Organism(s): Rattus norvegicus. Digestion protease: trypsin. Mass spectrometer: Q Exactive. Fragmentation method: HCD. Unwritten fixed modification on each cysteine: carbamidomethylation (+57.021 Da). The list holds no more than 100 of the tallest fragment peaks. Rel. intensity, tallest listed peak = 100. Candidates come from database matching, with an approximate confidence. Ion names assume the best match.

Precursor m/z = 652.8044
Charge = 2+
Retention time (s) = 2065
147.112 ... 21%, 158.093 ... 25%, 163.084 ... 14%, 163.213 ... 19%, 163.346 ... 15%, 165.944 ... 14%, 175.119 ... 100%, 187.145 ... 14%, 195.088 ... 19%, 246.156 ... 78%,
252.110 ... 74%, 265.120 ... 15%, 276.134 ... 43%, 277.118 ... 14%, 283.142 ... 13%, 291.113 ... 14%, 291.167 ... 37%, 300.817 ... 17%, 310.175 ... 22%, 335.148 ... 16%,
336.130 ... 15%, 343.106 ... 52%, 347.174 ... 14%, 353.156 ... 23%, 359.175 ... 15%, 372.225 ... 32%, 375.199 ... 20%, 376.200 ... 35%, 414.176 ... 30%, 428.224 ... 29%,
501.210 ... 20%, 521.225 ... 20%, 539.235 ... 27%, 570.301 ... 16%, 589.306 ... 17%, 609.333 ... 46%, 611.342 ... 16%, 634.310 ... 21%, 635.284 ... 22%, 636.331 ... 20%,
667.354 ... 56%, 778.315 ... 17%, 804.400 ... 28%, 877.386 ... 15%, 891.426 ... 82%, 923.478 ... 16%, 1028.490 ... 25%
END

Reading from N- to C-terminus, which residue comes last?
Lysine, K.

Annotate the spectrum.
147.112 y(1) +K; 291.167 y(3) +GS; 428.224 y(4) +H; 804.400 y(8); 891.426 y(9) +S; 1028.490 y(10) +H; 277.118 b(2) +[+42.0106]-AY; 414.176 b(3) +H; 501.210 b(4) +S; 778.315 b(7) +GYG; 877.386 b(8) +V

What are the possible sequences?
1) [+42.0106]-AYHSGYGVHGSK (confidence 99%)

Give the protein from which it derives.
Protein YIF1 (Yif1a, F7F3S4), residues 2 to 13; number of other genes with the same peptide: 1.

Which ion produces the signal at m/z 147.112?
m/z 147.112 is y(1): the last residue (K), charge 1+.